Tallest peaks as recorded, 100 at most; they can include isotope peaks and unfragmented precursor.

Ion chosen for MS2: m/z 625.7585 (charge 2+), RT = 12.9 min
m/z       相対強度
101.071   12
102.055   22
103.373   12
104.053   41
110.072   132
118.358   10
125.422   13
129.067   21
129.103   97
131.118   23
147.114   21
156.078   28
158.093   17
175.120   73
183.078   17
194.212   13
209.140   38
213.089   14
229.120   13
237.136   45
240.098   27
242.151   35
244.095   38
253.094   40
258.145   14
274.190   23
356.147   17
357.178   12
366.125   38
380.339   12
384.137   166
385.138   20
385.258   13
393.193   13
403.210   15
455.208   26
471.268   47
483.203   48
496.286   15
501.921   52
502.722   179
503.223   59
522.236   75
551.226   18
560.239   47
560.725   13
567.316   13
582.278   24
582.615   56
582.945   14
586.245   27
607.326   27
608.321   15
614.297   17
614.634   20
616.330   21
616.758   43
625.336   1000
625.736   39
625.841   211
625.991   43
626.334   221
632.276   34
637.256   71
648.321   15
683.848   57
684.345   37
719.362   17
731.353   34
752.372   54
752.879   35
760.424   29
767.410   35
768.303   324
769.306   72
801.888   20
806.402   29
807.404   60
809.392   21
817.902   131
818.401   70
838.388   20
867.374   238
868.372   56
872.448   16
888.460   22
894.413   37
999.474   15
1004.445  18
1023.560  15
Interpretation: MDHVMDEMSR (99%)
Chemical formula: C48H79N15O18S3
Calculated monoisotopic mass: 1249.4890 Da
Intensity explained: 38%
Bonds covered: 8 of 9
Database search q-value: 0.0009
Protein's organism: Acididesulfobacillus acetoxydans
Observed mass: 1249.502 Da
Annotation:
- immonium E, 102.06
- immonium M, 104.05
- immonium H, 110.07
- y1-NH3+, 158.09
- y1+, 175.12
- internal-HV-CO, 209.14
- internal-HV, 237.14
- internal-DH, 253.09
- a3+, 356.15
- b3-H2O+, 366.13
- b3+, 384.14
- b3+ iso1, 385.14
- y3+, 393.19
- a4+, 455.21
- b4+, 483.20
- y8++, 502.72
- y8++ iso1, 503.22
- y4+, 522.24
- y9-H2O++, 551.23
- y9++, 560.24
- parent-H2O++, 616.76
- y5+, 637.26
- y6+, 768.30
- y6+ iso1, 769.31
- y7+, 867.37
- y7+ iso1, 868.37
- y8+, 1004.45

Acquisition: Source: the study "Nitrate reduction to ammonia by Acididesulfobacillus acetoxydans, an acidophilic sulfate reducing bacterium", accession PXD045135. The sample analysed here came from Acididesulfobacillus acetoxydans. Sample details: strain: DSM 29876; material: cells; medium: anoxic basal medium with glycerol and yeast extract; time: mid-exponential phase; treatment: sulfate as electron acceptor (20 mM sulfate). Enzyme used for proteolysis: trypsin. The instrument in this experiment was Orbitrap Exploris 480; ions were fragmented by HCD.